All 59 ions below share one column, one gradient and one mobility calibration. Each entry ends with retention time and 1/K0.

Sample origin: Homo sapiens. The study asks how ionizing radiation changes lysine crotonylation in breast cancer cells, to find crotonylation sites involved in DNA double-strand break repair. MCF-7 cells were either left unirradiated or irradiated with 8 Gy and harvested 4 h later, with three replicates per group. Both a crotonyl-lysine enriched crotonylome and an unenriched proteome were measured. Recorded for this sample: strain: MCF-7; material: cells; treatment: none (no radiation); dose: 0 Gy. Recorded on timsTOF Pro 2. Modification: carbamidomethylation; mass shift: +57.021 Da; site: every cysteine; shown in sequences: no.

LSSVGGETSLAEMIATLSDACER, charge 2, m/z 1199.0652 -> 1/K0 1.302, RT 81.8 min
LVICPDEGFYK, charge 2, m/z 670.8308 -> 1/K0 0.987, RT 42.0 min
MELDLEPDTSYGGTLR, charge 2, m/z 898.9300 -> 1/K0 1.118, RT 52.3 min
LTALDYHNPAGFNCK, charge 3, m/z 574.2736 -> 1/K0 0.818, RT 29.0 min
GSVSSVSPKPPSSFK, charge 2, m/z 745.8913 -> 1/K0 1.072, RT 14.6 min
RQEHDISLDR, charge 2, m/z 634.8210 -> 1/K0 0.939, RT 4.4 min
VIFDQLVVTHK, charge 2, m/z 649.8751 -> 1/K0 0.966, RT 39.1 min
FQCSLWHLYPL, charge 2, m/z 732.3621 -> 1/K0 1.016, RT 75.2 min
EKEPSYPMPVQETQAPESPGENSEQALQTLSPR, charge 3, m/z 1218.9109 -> 1/K0 1.107, RT 49.2 min
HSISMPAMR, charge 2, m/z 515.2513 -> 1/K0 0.853, RT 12.5 min
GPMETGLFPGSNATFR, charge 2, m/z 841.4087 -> 1/K0 1.087, RT 50.0 min
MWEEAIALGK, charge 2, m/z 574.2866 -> 1/K0 0.903, RT 43.4 min
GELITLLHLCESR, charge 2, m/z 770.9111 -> 1/K0 1.079, RT 53.3 min
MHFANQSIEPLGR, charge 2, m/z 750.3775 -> 1/K0 1.020, RT 27.0 min
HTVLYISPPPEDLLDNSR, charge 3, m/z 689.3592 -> 1/K0 0.894, RT 54.4 min
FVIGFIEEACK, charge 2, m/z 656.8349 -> 1/K0 0.962, RT 57.9 min
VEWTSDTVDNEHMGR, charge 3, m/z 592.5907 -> 1/K0 0.876, RT 20.6 min
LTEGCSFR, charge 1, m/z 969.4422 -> 1/K0 1.120, RT 8.3 min
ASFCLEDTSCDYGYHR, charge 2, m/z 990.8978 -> 1/K0 1.150, RT 29.9 min
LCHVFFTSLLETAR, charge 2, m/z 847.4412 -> 1/K0 1.116, RT 59.4 min
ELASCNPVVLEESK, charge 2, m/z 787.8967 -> 1/K0 1.043, RT 30.1 min
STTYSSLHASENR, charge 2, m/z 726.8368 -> 1/K0 1.031, RT 5.9 min
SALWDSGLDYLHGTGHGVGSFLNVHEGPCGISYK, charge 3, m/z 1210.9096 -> 1/K0 1.163, RT 67.4 min
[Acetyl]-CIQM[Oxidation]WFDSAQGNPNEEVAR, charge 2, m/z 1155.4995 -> 1/K0 1.275, RT 88.8 min
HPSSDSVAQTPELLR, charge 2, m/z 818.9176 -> 1/K0 1.081, RT 22.4 min
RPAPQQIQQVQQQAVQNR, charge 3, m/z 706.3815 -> 1/K0 0.890, RT 14.3 min
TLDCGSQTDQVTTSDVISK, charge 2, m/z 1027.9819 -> 1/K0 1.188, RT 25.9 min
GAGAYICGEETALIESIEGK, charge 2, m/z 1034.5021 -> 1/K0 1.187, RT 75.4 min
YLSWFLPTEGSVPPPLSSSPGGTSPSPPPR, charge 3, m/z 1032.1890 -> 1/K0 1.018, RT 78.7 min
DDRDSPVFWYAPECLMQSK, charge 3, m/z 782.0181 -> 1/K0 0.912, RT 71.0 min
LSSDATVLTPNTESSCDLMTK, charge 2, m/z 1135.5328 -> 1/K0 1.265, RT 41.7 min
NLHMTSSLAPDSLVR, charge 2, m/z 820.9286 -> 1/K0 1.084, RT 35.9 min
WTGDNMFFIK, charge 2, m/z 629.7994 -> 1/K0 0.936, RT 57.1 min
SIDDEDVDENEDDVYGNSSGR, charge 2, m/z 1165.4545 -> 1/K0 1.211, RT 25.3 min
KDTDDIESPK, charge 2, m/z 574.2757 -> 1/K0 0.893, RT 0.4 min
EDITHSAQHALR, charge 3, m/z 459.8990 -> 1/K0 0.787, RT 8.1 min
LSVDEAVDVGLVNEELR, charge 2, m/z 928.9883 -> 1/K0 1.135, RT 65.2 min
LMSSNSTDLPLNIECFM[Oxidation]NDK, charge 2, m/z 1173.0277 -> 1/K0 1.260, RT 62.5 min
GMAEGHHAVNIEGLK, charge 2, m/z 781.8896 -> 1/K0 1.077, RT 12.0 min
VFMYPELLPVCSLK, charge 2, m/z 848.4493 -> 1/K0 1.089, RT 77.0 min
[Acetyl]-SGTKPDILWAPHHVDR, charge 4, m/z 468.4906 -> 1/K0 0.791, RT 26.6 min
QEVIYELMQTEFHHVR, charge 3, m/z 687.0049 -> 1/K0 0.910, RT 56.0 min
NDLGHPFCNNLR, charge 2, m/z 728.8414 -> 1/K0 1.011, RT 18.9 min
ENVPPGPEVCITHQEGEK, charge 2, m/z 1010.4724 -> 1/K0 1.127, RT 20.8 min
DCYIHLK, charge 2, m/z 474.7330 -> 1/K0 0.825, RT 14.3 min
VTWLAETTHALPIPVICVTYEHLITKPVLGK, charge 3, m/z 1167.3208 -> 1/K0 1.211, RT 80.2 min
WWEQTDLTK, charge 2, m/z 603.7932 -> 1/K0 0.943, RT 33.9 min
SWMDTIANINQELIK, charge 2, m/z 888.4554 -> 1/K0 1.119, RT 79.4 min
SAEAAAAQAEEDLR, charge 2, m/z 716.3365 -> 1/K0 1.012, RT 23.3 min
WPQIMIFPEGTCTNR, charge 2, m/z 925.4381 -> 1/K0 1.122, RT 69.8 min
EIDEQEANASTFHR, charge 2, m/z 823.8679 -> 1/K0 1.045, RT 11.4 min
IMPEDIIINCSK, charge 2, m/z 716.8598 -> 1/K0 0.995, RT 47.8 min
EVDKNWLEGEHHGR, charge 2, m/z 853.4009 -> 1/K0 1.079, RT 7.3 min
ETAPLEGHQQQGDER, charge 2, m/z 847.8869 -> 1/K0 1.055, RT 5.7 min
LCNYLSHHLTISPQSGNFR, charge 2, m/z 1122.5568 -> 1/K0 1.256, RT 33.7 min
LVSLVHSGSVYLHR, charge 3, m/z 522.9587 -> 1/K0 0.840, RT 25.5 min
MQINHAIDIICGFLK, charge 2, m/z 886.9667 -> 1/K0 1.147, RT 77.0 min
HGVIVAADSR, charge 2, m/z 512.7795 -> 1/K0 0.865, RT 5.5 min
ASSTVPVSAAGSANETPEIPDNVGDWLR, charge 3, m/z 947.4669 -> 1/K0 1.041, RT 68.9 min